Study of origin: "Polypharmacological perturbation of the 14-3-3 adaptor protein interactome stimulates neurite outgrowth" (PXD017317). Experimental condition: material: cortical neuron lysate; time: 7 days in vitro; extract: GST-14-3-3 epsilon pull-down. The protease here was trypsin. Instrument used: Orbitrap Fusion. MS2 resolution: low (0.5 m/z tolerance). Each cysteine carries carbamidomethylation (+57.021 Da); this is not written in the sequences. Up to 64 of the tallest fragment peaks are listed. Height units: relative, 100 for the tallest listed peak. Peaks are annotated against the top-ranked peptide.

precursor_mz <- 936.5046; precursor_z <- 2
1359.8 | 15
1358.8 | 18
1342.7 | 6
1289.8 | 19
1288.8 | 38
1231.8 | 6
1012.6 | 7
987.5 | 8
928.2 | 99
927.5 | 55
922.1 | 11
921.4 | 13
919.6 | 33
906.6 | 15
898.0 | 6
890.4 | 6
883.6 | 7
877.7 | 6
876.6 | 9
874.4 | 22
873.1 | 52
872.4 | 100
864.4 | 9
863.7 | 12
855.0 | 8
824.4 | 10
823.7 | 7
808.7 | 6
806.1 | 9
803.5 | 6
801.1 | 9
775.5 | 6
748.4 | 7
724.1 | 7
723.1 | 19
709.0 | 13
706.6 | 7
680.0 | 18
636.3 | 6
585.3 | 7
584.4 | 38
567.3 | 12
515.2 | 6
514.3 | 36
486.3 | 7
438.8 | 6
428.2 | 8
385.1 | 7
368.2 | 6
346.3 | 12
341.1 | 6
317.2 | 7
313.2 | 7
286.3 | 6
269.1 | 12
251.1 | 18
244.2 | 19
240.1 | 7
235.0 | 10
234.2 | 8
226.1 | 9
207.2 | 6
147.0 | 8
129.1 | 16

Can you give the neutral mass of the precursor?
M = (m/z − 1.00728) × 2 = 1870.995 Da.

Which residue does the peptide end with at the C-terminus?
Lysine, K.

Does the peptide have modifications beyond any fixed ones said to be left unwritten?
Negative.

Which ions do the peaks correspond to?
129.1 [y(1)-H2O] | 147.0 [y(1)] | 226.1 [y(2)-H2O] | 244.2 [y(2)] | 269.1 [b(2)-NH3] | 286.3 [b(2)] | 313.2 [y(3)-H2O] | 368.2 [b(3)-NH3] | 385.1 [b(3)] | 428.2 [y(4)] | 486.3 [a(4)] | 514.3 [b(4)] | 515.2 [b(4) iso1] | 567.3 [y(5)-NH3] | 584.4 [y(5)] | 585.3 [y(5) iso1] | 680.0 [y(12)++] | 723.1 [b(12)++] | 748.4 [b(6)] | 872.4 [y(15)++] | 876.6 [b(7)] | 877.7 [b(7) iso1] | 883.6 [y(8)] | 927.5 [precursor-H2O++] | 1288.8 [b(11)] | 1289.8 [b(11) iso1] | 1358.8 [y(12)] | 1359.8 [y(12) iso1]

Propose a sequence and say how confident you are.
* ERVEPHQLAIDRPSPK	confident

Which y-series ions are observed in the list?
y1, y2, y4, y5, y8, y12 and y15.

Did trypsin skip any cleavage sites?
The count is 1, after R2.

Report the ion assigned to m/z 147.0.
m/z 147.0 is y(1): the last residue (K), charge 1+.

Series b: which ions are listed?
b2, b3, b4, b6, b7, b11 and b12.